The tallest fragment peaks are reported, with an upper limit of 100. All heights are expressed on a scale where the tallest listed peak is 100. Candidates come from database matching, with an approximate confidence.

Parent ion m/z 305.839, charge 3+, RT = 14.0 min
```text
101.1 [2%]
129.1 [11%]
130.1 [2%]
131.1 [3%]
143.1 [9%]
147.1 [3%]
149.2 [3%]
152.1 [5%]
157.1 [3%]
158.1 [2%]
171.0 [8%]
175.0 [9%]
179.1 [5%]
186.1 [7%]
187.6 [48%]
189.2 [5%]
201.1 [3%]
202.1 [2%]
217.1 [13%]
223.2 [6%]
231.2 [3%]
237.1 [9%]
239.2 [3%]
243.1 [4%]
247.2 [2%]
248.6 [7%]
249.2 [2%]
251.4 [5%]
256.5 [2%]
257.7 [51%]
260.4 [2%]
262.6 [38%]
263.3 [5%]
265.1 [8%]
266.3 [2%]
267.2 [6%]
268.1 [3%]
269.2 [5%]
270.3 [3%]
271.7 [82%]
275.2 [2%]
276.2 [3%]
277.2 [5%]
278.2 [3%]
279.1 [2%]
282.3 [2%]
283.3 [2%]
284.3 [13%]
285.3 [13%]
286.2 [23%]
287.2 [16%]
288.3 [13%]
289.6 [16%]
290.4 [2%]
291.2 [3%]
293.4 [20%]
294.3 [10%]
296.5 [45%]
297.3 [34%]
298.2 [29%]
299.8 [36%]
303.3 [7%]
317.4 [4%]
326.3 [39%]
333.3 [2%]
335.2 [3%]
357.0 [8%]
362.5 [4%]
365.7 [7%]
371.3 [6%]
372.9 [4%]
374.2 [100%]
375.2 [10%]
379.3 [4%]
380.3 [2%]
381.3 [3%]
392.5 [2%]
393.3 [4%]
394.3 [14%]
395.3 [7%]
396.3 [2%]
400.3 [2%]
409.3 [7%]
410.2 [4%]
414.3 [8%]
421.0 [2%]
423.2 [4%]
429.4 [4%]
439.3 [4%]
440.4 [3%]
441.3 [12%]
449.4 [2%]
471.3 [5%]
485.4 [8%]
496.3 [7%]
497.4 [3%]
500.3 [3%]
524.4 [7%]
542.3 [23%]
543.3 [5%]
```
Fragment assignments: y1 (175.0), y2 (303.3), y3 (374.2), y3(2+) (187.6), b2 (186.1), b4 (414.3), b5 (471.3), b6 (542.3), b6(2+) (271.7), y2-NH3 (286.2), prec-H2O(3+) (299.8), y3 isotope (375.2), b6 isotope (543.3)
Candidate: GKLDGAAQR
Confidence: 99%
Modifications: none | Monoisotopic mass: 914.4934 Da | Explained intensity: 35% | Bond coverage: 6 of 8

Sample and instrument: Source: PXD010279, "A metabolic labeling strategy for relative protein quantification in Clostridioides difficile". The sample is from Clostridioides difficile 630. Recorded for this sample: strain: 630Δerm; material: cells; extract: cytosolic protein fraction; medium: brain heart infusion (BHI) complex medium; time: late exponential phase; internal standard: 15N-labelled cells grown on 15N-CDCM. Protein cleavage by trypsin. MS/MS on LTQ Orbitrap Velos, fragmentation by CID. Expect fragment mass errors of up to 0.5 m/z.